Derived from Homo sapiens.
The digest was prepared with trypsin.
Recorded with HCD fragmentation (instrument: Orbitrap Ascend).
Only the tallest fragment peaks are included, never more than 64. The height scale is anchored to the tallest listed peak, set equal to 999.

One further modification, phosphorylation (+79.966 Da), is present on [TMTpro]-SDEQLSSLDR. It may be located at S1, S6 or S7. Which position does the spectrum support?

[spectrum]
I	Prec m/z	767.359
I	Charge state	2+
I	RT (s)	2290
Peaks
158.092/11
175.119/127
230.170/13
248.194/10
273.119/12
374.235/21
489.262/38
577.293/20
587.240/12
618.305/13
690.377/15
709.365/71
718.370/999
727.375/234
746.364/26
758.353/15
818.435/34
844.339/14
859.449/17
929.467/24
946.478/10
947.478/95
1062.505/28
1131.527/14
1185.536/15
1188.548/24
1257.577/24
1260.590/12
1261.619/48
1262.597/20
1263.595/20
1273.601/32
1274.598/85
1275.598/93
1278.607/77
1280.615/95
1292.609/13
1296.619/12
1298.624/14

The assignment to S1 agrees with y7 at 818.435, y8 at 947.478 and y9 at 1062.505, while the assignment to S6 does not. The fragment evidence, y5 at 577.293, y7 at 818.435 and y9 at 1062.505, agrees with S1 but not with S7. Modification site S1, peptide [TMTpro]-S[Phospho]DEQLSSLDR.

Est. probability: 99%
Peak assignments: y1 (175.119), y5 (577.293), y6 (690.377), y7 (818.435), y8 (947.478), y9 (1062.505), b2 (587.240), b4 (844.339), y1-NH3 (158.092), y2-NH3 (273.119), y8-H2O (929.467), b2-H3PO4 (489.262), b3-H3PO4 (618.305), b4-H3PO4 (746.364), b5-H3PO4 (859.449), b6-H3PO4 (946.478), b9-H3PO4 (1261.619), precursor-H3PO4++ (718.370), precursor-H2O++ (758.353)